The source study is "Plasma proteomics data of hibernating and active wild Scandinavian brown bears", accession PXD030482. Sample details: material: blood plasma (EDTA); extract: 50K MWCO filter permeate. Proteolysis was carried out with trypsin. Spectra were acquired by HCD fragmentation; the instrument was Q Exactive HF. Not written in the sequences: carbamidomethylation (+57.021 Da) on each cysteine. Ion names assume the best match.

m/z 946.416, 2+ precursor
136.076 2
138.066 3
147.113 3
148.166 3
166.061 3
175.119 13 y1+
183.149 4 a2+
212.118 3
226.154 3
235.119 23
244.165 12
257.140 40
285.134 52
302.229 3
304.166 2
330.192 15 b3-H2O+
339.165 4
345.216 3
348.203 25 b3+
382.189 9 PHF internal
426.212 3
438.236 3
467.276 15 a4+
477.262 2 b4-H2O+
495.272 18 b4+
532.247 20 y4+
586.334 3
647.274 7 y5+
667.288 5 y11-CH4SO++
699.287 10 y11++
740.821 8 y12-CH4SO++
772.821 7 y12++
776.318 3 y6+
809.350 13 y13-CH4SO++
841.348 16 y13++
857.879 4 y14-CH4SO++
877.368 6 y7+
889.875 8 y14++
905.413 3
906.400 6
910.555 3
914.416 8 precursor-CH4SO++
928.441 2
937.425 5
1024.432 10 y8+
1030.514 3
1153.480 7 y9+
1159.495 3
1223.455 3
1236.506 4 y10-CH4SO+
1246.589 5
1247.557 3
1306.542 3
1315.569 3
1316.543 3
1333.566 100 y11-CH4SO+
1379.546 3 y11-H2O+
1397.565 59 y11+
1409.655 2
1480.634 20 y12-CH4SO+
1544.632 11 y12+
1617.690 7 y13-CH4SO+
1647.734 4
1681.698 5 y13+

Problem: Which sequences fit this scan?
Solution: LPHFPM(ox)EFTEDNQDR
Conf.: very strong, 99%